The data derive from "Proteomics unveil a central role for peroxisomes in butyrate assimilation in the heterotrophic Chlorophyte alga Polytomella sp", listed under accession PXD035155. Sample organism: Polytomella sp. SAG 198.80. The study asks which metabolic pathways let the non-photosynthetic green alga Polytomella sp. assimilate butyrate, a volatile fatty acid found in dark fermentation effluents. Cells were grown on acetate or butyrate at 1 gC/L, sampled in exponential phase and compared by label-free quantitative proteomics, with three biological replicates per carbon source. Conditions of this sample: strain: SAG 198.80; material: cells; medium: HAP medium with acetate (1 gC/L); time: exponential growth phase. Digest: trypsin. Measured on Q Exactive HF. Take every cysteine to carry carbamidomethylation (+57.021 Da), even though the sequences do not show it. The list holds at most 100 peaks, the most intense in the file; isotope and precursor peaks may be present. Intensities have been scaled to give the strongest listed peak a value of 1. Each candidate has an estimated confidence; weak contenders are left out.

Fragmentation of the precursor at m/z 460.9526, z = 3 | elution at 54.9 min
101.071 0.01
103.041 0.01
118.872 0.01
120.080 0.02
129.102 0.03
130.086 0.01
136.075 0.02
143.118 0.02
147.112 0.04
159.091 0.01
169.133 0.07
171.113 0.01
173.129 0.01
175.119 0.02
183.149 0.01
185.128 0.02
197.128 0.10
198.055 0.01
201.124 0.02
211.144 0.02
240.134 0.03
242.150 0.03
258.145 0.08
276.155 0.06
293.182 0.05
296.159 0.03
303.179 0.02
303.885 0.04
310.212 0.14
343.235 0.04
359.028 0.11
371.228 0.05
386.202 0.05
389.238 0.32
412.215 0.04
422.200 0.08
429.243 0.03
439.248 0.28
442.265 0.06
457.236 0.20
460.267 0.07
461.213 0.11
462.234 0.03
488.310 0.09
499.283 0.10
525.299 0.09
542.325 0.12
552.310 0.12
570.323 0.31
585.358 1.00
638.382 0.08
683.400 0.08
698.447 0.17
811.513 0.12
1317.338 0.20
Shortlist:
#1 ISGLQALLPVLEK - 0.99
Mods: none; Precursor mass error: -2.0 ppm; Backbone bonds with an ion: 11 of 12; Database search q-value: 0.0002; Observed mass: 1379.836 Da
Fragment annotation: [(101.071, "Imm-Q"), (129.102, "y1-H2O"), (130.086, "y1-NH3"), (143.118, "internal GL-CO"), (147.112, "y1"), (169.133, "internal PV-CO"), (171.113, "internal GL"), (173.129, "a2"), (183.149, "internal LP-CO"), (185.128, "internal AL"), (197.128, "internal PV"), (201.124, "b2"), (211.144, "internal LP"), (240.134, "b3-H2O"), (242.150, "internal LQ"), (258.145, "b3"), (276.155, "y2"), (293.182, "y5++"), (310.212, "internal LPV"), (343.235, "a4"), (371.228, "b4"), (386.202, "internal SGLQ"), (389.238, "y3"), (488.310, "y4"), (499.283, "b5"), (542.325, "a6"), (552.310, "b6-H2O"), (570.323, "b6"), (585.358, "y5"), (683.400, "b7"), (698.447, "y6"), (811.513, "y7")]